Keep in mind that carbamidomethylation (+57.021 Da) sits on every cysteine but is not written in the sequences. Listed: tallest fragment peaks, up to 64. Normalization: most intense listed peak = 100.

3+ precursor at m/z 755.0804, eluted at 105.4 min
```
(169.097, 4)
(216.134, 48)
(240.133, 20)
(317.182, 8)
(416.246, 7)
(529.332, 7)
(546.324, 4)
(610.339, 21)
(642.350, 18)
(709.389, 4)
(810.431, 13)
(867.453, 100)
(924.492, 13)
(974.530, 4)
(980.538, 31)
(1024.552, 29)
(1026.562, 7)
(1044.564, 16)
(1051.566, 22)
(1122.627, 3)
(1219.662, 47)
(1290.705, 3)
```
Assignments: y5 = 546.324; y6 = 709.389; y7 = 810.431; y8 = 867.453; y9 = 980.538; y10 = 1051.566; y11 = 1122.627; y12 = 1219.662; y12++ = 610.339; y13 = 1290.705; y18++ = 924.492; y20++ = 1024.552; b2 = 216.134; b3 = 317.182; b4 = 416.246; b5 = 529.332; b10 = 1044.564; b13++ = 642.350; b10-H2O = 1026.562; AP internal = 169.097; APA internal = 240.133
Best candidate: SKTVINSDKAPAAIGTYSQAIK
Chance of being right: 0.99
Not ruled out: none in contention
Chemical formula: C99H167N27O33 | Calculated mass: 2262.2220 Da | Error: -1.1 ppm | Share of listed intensity explained: 99% | Bonds covered: 13 of 21 | Protein's organism: Pseudomonas putida | Residues whose order the peaks leave open: S1-K2, N6-K9, S18-K22

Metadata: Sample organism: Pseudomonas putida KT2440. Sample conditions: strain: PaW85 (KT2440 isogenic); material: whole cells; genotype: truA deletion; medium: M9 glucose + casamino acids; time: mid-log phase. Cleavage enzyme: trypsin. Spectra from LTQ Orbitrap XL.